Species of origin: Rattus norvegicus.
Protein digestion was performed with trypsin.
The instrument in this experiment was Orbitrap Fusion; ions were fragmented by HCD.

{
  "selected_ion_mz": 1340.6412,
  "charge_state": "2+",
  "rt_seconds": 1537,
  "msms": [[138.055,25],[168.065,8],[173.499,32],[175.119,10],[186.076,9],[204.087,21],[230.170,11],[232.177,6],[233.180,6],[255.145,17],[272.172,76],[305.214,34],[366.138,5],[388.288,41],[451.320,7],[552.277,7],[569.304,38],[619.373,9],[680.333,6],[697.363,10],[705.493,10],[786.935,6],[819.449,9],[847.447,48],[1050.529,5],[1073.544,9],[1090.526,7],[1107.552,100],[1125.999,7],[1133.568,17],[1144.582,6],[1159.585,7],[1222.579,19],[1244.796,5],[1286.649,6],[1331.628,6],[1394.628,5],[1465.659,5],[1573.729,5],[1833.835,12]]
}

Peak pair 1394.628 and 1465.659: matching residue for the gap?
Observed difference: 71.031. Matching residue: alanine (A). Residue mass: 71.037.

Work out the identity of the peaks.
{"175.119": "y1 +R", "272.172": "y2 +P", "569.304": "y5 +PAE", "697.363": "y6 +Q", "1050.529": "y9 +PQQ", "1107.552": "y10 +G", "1222.579": "y11 +D", "1394.628": "y13 +GD", "1465.659": "y14 +A", "1833.835": "y18", "1133.568": "y19++ +K(tmtpro)", "847.447": "b5", "1073.544": "b7 +PE", "1144.582": "b8 +A", "1286.649": "b10 +AA", "1573.729": "b13 +GDD", "255.145": "y2-NH3", "552.277": "y5-NH3", "680.333": "y6-NH3", "1090.526": "y10-NH3", "819.449": "a5", "1331.628": "prec-H2O++", "619.373": "internal ADK(tmtpro)", "305.214": "whole tag"}

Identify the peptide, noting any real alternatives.
1. (ac)-ADADK(tmtpro)PEAAAGDDGPQQQPAEPR | 99%

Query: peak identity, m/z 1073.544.
m/z 1073.544 is identified as b7, representing the first 7 residues (ADADKPE), charge 1+.

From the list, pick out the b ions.
b5, b7, b8, b10 and b13.